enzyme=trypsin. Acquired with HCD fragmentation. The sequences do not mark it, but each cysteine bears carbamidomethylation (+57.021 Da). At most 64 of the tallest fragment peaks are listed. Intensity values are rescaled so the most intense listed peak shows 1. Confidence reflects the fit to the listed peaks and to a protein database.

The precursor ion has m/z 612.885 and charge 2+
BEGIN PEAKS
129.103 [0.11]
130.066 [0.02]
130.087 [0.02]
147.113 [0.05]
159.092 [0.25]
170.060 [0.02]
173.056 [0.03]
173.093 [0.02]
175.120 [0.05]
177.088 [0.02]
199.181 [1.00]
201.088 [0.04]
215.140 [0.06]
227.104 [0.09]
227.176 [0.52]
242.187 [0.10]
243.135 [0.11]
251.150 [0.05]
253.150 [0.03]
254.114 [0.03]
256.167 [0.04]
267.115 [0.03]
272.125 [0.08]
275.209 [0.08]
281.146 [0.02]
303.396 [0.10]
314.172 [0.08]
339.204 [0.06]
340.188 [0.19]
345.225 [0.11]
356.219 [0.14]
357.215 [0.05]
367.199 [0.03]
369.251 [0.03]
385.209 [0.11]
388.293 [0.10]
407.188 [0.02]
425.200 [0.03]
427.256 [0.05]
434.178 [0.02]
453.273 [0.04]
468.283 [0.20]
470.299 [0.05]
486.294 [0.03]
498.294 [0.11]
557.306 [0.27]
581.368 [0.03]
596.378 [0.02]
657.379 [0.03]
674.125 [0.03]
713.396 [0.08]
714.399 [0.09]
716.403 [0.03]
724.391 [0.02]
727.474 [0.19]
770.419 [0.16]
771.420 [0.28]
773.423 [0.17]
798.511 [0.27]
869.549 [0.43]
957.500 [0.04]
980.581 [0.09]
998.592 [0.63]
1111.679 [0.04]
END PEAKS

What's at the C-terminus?
Lysine, symbol K.

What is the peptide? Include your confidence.
LLEAAIPELKK
Match confidence: 0.99
Alternative assignments: none close

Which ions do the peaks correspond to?
y1-H2O 129.103 | y1-NH3 130.087 | y1 147.113 | internal EA-CO 173.093 | a2 199.181 | internal EA 201.088 | internal LE-CO 215.140 | internal PE 227.104 | b2 227.176 | internal LK 242.187 | internal LE 243.135 | internal EAA-H2O 254.114 | internal AAI 256.167 | internal EAA 272.125 | y2 275.209 | internal LEA 314.172 | internal IPE 340.188 | b3 356.219 | internal LEAA 385.209 | y3 388.293 | b4 427.256 | internal IPEL 453.273 | internal PELK 468.283 | a5 470.299 | b5 498.294 | y5-H2O 596.378 | y6 727.474 | y7 798.511 | y8 869.549 | y9-H2O 980.581 | y9 998.592 | y10 1111.679